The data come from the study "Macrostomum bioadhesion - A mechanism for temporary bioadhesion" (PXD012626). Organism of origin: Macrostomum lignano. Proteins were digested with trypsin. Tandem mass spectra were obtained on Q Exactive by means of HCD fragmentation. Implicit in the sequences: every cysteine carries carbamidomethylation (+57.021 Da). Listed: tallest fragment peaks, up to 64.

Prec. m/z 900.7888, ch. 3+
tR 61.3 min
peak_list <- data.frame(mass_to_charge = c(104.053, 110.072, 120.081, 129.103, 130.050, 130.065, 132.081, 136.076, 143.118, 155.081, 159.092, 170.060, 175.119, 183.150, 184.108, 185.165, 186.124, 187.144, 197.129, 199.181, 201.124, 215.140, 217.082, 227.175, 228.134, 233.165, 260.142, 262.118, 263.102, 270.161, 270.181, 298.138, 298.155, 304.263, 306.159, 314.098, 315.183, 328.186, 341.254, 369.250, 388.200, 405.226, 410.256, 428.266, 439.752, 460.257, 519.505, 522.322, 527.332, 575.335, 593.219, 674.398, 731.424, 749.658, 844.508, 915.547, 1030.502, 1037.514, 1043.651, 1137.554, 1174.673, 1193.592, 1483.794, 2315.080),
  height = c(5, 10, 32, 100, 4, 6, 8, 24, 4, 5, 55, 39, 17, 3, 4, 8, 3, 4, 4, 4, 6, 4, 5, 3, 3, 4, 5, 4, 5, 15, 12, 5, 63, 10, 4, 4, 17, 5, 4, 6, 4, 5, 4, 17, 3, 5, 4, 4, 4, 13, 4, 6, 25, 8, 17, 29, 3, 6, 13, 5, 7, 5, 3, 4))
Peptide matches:
  WKLVDSENFDEYMKALGVGLVMR, 99%
Modified residues: none | Elemental formula: C122H190N30O35S2 | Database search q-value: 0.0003 | Precursor neutral mass: 2699.345 Da
Assigned peaks: 104.053 -> Imm-M, 120.081 -> Imm-F, 136.076 -> Imm-Y, 159.092 -> Imm-W, 175.119 -> y1, 217.082 -> SE internal, 260.142 -> MK internal, 262.118 -> NF internal, 263.102 -> FD internal, 270.181 -> LGV internal, 298.155 -> b2-17, 306.159 -> y2, 315.183 -> b2, 328.186 -> LVD internal, 341.254 -> KLV internal, 369.250 -> VGLV internal, 388.200 -> y3-17, 405.226 -> y3, 410.256 -> b3-18, 428.266 -> b3, 522.322 -> y10(2+), 527.332 -> b4, 575.335 -> y5, 674.398 -> y6, 731.424 -> y7, 844.508 -> y8, 915.547 -> y9, 1043.651 -> y10, 1174.673 -> y11, 1193.592 -> y21(2+)